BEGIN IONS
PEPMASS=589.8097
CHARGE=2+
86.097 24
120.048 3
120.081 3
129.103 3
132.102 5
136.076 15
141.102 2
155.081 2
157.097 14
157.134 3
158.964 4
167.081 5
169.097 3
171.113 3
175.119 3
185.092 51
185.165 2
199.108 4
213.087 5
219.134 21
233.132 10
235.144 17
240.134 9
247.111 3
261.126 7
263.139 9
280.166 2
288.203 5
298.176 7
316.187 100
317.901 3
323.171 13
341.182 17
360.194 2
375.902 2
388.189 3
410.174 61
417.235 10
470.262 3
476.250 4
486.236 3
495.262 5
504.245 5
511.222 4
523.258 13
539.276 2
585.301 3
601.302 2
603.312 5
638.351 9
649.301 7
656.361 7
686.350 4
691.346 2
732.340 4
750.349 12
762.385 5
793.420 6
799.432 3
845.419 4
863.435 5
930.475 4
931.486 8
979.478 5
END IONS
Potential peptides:
1) YVM[Oxidation]IPAATPSL (confidence 99%)
Mods: oxidation on M3 | Mass error: -0.4 ppm | Explained intensity: 77% | Bonds covered: 8 of 10 | Neutral mass: 1177.605 Da | Cleavage: one end was not made by the enzyme | Residues whose order the peaks leave open: Y1-V2, P5-A6
Annotated peaks: 86.097 imm. L/I; 132.102 y1; 136.076 imm. Y; 141.102 internal PA-CO; 157.097 internal PS-CO; 167.081 internal PS-H2O; 169.097 internal PA; 171.113 internal TP-CO; 185.092 internal PS; 199.108 internal TP; 219.134 y2; 233.132 internal M[Oxidation]I-CO; 235.144 a2; 240.134 internal PAA; 247.111 internal VM[Oxidation]; 261.126 internal M[Oxidation]I; 263.139 b2; 298.176 y3-H2O; 316.187 y3; 341.182 internal PAAT; 360.194 internal VM[Oxidation]I; 410.174 b3; 417.235 y4; 470.262 y5-H2O; 495.262 a4; 523.258 b4; 638.351 y7-H2O; 656.361 y7; 691.346 b6; 762.385 b7; 799.432 b8-CH4SO; 845.419 b8-H2O; 863.435 b8

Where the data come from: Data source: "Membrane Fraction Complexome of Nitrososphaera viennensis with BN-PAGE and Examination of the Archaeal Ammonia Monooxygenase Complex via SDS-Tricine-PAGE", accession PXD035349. Origin (species): Nitrososphaera viennensis EN76. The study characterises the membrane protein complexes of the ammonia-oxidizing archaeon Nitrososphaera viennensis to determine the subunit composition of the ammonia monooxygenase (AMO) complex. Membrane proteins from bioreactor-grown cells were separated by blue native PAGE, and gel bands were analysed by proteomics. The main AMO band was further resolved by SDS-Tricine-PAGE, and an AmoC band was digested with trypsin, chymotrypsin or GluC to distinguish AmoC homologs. The sample: strain: EN76; material: membrane fraction; medium: freshwater medium with ammonium chloride and pyruvate; setting: continuous bioreactor culture; extract: n-dodecyl-beta-D-maltoside solubilised membrane proteins, gel bands. Digestion: trypsin. Note that the instrument was Q Exactive HF. The peak lists were processed by MaxQuant, which moves fragments of known charge to their 1+ m/z.